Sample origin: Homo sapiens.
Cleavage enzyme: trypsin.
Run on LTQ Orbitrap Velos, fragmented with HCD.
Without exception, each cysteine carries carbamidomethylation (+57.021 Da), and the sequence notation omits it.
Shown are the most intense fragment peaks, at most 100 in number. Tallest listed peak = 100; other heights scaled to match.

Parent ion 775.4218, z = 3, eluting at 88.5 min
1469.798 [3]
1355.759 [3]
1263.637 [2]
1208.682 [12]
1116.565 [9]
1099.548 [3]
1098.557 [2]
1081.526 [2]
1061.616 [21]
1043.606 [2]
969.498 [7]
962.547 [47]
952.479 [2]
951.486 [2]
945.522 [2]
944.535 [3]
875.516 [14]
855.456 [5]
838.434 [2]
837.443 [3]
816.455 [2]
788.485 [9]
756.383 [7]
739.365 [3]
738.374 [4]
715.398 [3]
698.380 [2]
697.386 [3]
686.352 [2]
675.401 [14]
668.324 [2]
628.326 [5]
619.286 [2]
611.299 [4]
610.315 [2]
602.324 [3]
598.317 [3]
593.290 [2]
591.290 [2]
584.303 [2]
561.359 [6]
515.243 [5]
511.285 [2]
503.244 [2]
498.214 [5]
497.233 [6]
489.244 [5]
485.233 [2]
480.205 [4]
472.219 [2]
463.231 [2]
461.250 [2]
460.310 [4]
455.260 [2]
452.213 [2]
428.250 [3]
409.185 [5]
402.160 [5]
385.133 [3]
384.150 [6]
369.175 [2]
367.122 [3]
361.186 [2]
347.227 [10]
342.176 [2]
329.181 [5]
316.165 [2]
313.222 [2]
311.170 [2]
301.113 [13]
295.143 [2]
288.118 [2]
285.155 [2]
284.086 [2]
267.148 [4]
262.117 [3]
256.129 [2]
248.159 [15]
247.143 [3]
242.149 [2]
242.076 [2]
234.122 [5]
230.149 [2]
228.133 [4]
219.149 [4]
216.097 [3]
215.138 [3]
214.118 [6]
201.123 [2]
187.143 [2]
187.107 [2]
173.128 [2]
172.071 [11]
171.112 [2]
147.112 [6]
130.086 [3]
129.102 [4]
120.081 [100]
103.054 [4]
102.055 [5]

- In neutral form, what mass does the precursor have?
  The expression (m/z − 1.00728) × 3 evaluates to 2323.244 Da.

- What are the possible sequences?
  NGETLLGAVNFFVSSINTLVTK
Certainty: 99%
Close rivals: none

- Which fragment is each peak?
  immonium F at 120.081, y9 at 962.547, y10 at 1061.616, y2 at 248.159, y8 at 875.516, y6 at 675.401, b3 at 301.113, y11 at 1208.682, b2 at 172.071, y3 at 347.227, y7 at 788.485, b11 at 1116.565, b10 at 969.498, b8 at 756.383, int VN at 214.118, b5-H2O at 497.233, y1 at 147.112, b4-H2O at 384.150, y5 at 561.359, int NF-CO at 234.122, b4 at 402.160, b9 at 855.456, b5 at 515.243, b5-NH3 at 498.214, b6 at 628.326, int NFF at 409.185, int INT at 329.181, immonium E at 102.055, b8-H2O at 738.374, y4 at 460.310, b6-NH3 at 611.299, int IN at 228.133, y1-H2O at 129.102, int FV-CO at 219.149, int FF-CO at 267.148, int TL at 215.138, int NT at 216.097, int NF at 262.117, y12 at 1355.759, b4-NH3 at 385.133, int FV at 247.143, y9-H2O at 944.535, int NTLV at 428.250, b8-NH3 at 739.365, b9-H2O at 837.443, y13 at 1469.798, y1-NH3 at 130.086, int VS at 187.107, int TL-CO at 187.143, int GAVN at 342.176, int LGA at 242.149, b3-NH3 at 284.086, b9-NH3 at 838.434, b7-NH3 at 668.324, b6-H2O at 610.315, b12 at 1263.637, b10-H2O at 951.486, int INT-H2O at 311.170, y9-NH3 at 945.522, int VNF at 361.186, int FF at 295.143, int SI at 201.123, int GET at 288.118, b11-H2O at 1098.557, int AVN at 285.155, int SI-CO at 173.128, y2-H2O at 230.149, int LG at 171.112, y10-H2O at 1043.606

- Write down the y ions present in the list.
  y1, y2, y3, y4, y5, y6, y7, y8, y9, y10, y11, y12 and y13.

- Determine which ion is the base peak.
  m/z 120.081 represents immonium F, namely the immonium ion of phenylalanine.